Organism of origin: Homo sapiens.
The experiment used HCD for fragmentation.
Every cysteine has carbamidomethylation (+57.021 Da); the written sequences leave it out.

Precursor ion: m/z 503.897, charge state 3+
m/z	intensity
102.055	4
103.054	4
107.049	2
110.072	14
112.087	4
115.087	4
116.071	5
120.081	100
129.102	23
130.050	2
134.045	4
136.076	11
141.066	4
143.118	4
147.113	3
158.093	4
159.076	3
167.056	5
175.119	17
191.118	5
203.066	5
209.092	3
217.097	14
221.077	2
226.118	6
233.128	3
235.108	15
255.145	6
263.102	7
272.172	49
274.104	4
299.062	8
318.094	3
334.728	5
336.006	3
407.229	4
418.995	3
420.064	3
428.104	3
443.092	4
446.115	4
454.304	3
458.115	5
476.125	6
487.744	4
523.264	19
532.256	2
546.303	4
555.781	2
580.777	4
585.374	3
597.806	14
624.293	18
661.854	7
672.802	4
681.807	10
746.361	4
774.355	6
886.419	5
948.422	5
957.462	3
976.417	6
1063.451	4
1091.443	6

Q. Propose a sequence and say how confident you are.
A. FDSDAASQRMEPR
Confidence in the match: almost certain

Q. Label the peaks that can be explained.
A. 175.119 -> y1 | 272.172 -> y2 | 532.256 -> y4 | 487.744 -> y8^2 | 523.264 -> y9^2 | 580.777 -> y10^2 | 624.293 -> y11^2 | 681.807 -> y12^2 | 263.102 -> b2 | 158.093 -> y1-17 | 255.145 -> y2-17 | 886.419 -> y7-17 | 957.462 -> y8-17 | 672.802 -> y12-18^2 | 235.108 -> a2 | 141.066 -> internal AS-18 | 159.076 -> internal AS | 203.066 -> internal DS | 274.104 -> internal SDA | 318.094 -> internal DSD | 102.055 -> immonium E | 112.087 -> immonium R-17 | 120.081 -> immonium F